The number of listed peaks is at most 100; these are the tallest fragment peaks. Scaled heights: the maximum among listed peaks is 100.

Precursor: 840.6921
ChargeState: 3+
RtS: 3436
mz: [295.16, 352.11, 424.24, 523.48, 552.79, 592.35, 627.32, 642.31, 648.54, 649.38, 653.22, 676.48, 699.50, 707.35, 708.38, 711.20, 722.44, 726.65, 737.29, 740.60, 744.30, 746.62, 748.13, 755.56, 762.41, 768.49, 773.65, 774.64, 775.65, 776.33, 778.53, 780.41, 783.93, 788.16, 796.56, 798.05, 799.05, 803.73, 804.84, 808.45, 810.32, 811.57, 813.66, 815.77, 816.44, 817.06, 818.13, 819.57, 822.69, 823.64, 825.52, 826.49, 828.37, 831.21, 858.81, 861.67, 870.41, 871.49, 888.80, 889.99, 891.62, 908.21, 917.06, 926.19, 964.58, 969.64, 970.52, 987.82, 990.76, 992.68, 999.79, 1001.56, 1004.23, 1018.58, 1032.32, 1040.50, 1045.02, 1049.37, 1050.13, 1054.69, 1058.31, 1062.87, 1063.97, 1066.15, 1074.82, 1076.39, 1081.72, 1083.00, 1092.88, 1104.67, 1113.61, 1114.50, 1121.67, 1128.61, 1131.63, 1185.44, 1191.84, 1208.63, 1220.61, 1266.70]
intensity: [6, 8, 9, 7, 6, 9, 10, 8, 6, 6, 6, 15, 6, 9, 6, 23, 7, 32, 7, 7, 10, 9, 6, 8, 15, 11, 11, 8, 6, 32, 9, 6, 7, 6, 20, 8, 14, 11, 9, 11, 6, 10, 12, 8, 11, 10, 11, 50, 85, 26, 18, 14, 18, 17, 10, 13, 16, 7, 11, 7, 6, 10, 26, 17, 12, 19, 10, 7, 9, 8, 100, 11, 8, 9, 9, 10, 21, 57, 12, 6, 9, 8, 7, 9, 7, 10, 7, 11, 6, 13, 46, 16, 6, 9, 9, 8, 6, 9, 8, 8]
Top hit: M[Oxidation]FEVFEDDAHTGGVVYDSDSQR
Posterior probability: 99%
Chemical formula: C107H154N28O41S
Error: -0.1 ppm
Observed mass: 2519.054 Da
Order not fixed by the main ion series: M1-F2, H10-G13, S18-D19, S20-R22
What each peak is: 999.79 y18^2; 1049.37 y19^2; 1113.61 y20^2; 726.65 b13^2; 776.33 b14^2; 711.20 y13^2; 969.64 y8; 926.19 y17^2; 870.41 y7; 861.67 y16^2; 970.52 y8 iso1; 817.06 b15-H2O^2; 746.62 y14^2; 707.35 y6; 1066.15 b19^2; 592.35 y5; 424.24 b3; 871.49 y7 iso1; 295.16 b2

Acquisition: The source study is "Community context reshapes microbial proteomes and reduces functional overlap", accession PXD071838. For digestion, trypsin was used. Acquired with CID fragmentation. Low-resolution MS/MS; allow 0.5 m/z on fragment masses.